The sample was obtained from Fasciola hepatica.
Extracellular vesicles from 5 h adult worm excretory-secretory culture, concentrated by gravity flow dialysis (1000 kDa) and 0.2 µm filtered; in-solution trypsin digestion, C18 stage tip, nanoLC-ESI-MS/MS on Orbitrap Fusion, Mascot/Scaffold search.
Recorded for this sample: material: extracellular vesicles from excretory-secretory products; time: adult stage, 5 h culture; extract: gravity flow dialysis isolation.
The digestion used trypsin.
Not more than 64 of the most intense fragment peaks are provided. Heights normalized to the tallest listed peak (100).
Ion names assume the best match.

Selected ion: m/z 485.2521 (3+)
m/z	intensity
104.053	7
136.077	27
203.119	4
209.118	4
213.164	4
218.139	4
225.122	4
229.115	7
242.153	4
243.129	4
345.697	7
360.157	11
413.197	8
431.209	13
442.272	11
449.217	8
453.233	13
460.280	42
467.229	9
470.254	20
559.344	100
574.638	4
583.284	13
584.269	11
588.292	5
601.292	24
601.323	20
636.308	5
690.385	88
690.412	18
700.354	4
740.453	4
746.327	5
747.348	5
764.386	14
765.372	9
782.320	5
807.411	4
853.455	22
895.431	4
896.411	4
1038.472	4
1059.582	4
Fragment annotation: 460.280 = y(4) | 559.344 = y(5) +V | 690.385 = y(6) +M | 345.697 = y(6)²⁺ | 853.455 = y(7) +Y | 242.153 = b(2) +QL | 470.254 = b(4) +VE | 601.292 = b(5) +M | 442.272 = y(4)-H2O | 225.122 = b(2)-NH3 | 453.233 = b(4)-NH3 | 583.284 = b(5)-H2O | 584.269 = b(5)-NH3 | 747.348 = b(6)-NH3 | 360.157 = internal-VEM | 104.053 = imm(M) | 136.077 = imm(Y)
Proposed peptides:
  QLVEMYMVEIAK	very strong
Modified residues: none
Chemical formula: C65H108N14O19S2
Mass error: -0.8 ppm
Share of listed intensity explained: 70%
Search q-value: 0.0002
Protein match: IST1 homolog (D915_006997, A0A4E0RWL4)
Taxon: Fasciola hepatica
Residues the ladder does not order: Q1-L2, V3-E4, E9-K12